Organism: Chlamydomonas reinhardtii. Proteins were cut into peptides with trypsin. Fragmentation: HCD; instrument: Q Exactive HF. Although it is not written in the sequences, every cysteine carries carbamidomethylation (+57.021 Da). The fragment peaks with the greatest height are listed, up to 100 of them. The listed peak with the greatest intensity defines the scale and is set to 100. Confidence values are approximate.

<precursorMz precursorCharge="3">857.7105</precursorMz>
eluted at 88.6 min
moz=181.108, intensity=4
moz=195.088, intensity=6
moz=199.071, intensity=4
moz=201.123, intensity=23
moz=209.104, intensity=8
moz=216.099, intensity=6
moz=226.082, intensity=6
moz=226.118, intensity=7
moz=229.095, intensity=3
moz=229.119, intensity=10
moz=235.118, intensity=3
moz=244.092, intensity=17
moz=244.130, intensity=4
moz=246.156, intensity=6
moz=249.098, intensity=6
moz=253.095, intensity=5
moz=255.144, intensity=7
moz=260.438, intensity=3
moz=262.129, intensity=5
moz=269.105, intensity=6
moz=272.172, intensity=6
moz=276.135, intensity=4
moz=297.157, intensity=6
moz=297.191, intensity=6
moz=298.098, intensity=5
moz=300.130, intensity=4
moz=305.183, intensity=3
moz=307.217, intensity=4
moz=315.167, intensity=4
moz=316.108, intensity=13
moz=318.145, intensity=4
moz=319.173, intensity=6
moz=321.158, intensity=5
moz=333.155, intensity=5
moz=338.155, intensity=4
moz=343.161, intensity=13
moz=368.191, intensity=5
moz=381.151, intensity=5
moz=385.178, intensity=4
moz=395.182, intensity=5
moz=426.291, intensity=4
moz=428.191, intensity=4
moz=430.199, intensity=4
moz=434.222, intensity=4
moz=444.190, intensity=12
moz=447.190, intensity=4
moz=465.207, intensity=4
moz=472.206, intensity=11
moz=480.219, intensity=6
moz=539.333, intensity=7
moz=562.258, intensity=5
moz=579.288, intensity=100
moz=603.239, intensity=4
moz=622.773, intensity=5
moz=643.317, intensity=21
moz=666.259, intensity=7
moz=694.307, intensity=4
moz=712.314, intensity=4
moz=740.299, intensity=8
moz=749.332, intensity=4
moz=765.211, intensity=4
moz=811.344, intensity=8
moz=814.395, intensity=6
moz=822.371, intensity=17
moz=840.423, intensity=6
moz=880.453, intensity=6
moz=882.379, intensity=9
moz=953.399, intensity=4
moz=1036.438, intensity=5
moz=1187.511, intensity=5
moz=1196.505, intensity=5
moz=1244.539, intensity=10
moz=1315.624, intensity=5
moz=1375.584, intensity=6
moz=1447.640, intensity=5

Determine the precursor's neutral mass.
In daltons, 2570.110, from (m/z − 1.00728) × 3.

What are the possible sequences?
DINEMHAAATAAMGGGGGHGADPYGSR (prob. 0.99)

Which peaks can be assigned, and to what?
y3 +GSR	319.173
y5 +PY	579.288
y6 +D	694.307
y8 +GA	822.371
y9++ +H	480.219
y13	1187.511
y14 +G	1244.539
y14++	622.773
y15 +M	1375.584
b2 +DI	229.119
b3 +N	343.161
b4 +E	472.206
b5 +M	603.239
b6 +H	740.299
b7 +A	811.344
b8 +A	882.379
b9 +A	953.399
y4-NH3	465.207
y5-NH3	562.258
b10-H2O	1036.438
b15-H2O++	712.314
a2	201.123
a3	315.167
int(HA-CO)	181.108
int(GH)	195.088
int(HA)	209.104
int(NE-CO)	216.099
int(NE-H2O)	226.082
int(AAT-H2O)	226.118
int(NE)	244.092
int(AAT)	244.130
int(MH)	269.105
int(PYG)	318.145
int(HGAD)	381.151
int(ADPY)	447.190

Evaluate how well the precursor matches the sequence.
Error +2.7 ppm vs. calculated m/z 857.7082.

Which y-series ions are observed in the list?
y3, y5, y6, y8, y9, y13, y14 and y15.